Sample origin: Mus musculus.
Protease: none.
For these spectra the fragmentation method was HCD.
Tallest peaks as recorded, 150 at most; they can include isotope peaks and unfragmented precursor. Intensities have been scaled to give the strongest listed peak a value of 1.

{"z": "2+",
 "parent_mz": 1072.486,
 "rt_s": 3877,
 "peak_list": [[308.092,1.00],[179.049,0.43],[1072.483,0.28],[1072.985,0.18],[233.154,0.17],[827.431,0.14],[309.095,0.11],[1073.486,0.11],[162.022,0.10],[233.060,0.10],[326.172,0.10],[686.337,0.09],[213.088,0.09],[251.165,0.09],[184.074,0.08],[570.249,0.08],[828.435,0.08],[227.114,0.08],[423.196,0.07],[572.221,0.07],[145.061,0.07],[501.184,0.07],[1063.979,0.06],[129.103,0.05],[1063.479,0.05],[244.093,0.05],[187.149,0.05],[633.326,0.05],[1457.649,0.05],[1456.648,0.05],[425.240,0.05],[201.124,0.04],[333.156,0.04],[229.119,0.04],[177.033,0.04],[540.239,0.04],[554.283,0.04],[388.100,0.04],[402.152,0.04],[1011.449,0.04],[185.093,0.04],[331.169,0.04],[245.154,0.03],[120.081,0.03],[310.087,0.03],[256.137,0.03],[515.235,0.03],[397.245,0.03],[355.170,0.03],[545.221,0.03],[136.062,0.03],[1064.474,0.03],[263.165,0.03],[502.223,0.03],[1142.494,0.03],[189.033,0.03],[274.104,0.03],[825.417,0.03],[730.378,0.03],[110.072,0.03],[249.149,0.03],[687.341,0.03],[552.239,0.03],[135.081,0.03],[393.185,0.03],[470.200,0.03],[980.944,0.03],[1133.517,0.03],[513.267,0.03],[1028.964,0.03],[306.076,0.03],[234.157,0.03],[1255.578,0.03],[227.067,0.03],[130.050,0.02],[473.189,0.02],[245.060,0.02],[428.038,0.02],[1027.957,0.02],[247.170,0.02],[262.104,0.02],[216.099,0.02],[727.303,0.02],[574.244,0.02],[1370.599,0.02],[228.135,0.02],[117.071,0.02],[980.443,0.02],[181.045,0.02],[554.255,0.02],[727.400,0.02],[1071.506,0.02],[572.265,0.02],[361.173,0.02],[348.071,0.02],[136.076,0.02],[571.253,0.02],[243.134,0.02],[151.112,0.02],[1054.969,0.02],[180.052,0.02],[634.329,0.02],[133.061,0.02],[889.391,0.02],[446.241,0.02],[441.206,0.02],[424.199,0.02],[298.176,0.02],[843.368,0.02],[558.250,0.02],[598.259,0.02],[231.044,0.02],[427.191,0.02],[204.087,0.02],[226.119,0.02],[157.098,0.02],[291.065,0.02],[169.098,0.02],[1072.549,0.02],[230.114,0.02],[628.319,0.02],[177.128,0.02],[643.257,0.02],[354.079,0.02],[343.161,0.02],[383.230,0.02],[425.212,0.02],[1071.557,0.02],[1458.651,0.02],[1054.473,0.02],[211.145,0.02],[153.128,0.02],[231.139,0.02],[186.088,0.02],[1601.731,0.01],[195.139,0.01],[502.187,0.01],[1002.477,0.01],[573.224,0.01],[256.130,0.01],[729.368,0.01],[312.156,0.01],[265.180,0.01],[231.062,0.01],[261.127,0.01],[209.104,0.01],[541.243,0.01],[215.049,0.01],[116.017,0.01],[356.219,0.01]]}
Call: SPGTSDTKDLMGNIEQNEHA
Certainty: very likely
Mods: none | Calculated mass: 2142.9488 Da | Intensity explained: 19% | Cleavages seen: 13 of 19 | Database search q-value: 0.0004 | Protein match: Macrophage mannose receptor 1 (Mrc1, Q61830) | Species: Mus musculus | Neutral mass: 2142.957 Da | Order not fixed by the main ion series: G3-T4, S5-D6, T7-K8, G12-I14, N17-E18
Peak assignments: 1072.483 parent^2+, 1072.985 parent^2+ isotope, 1073.486 parent^2+ 2nd isotope, 227.114 y2, 1063.979 parent-18^2+ isotope, 1063.479 parent-18^2+, 1011.449 y9, 185.093 b2, 545.221 b6, 1064.474 parent-18^2+ 2nd isotope, 1142.494 y10, 110.072 imm. H, 470.200 y4, 980.944 y18^2+ isotope, 1133.517 b11, 1028.964 y19^2+, 1255.578 y11, 1027.957 b19^2+, 727.303 y6, 1370.599 y12, 980.443 y18^2+, 889.391 b9, 598.259 y5, 157.098 a2, 343.161 b4, 1002.477 b10, 209.104 y2-18